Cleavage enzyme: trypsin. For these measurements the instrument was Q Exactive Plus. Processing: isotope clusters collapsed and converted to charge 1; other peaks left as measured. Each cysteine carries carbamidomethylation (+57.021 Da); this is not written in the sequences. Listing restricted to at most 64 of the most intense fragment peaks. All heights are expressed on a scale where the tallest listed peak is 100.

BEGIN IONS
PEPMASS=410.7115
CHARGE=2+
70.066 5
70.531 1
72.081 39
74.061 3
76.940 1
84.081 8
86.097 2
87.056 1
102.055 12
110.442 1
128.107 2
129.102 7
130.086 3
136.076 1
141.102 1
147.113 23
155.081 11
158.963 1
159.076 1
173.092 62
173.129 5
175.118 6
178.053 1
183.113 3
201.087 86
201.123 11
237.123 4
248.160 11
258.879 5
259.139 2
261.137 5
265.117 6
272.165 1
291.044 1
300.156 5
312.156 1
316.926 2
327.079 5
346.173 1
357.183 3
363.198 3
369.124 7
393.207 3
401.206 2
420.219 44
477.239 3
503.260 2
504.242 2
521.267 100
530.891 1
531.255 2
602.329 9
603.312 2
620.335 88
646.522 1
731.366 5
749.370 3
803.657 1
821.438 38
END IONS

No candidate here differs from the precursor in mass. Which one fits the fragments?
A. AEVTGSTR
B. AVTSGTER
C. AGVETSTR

Result: A, AEVTGSTR. Compare the matched b and y ions: 10 for A, 3 for B and 4 for C.

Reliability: very strong
Peak labels:
* 72.081 = immonium V
* 74.061 = immonium T
* 102.055 = immonium E
* 159.076 = internal TG
* 173.092 = a2
* 173.129 = internal VT-CO
* 175.118 = y1
* 183.113 = internal VT-H2O
* 201.087 = b2
* 201.123 = internal VT
* 259.139 = y2-NH3
* 261.137 = y5++
* 300.156 = b3
* 346.173 = y3-NH3
* 363.198 = y3
* 401.206 = b4
* 420.219 = y4
* 503.260 = y5-H2O
* 504.242 = y5-NH3
* 521.267 = y5
* 602.329 = y6-H2O
* 603.312 = y6-NH3
* 620.335 = y6
* 731.366 = y7-H2O
* 749.370 = y7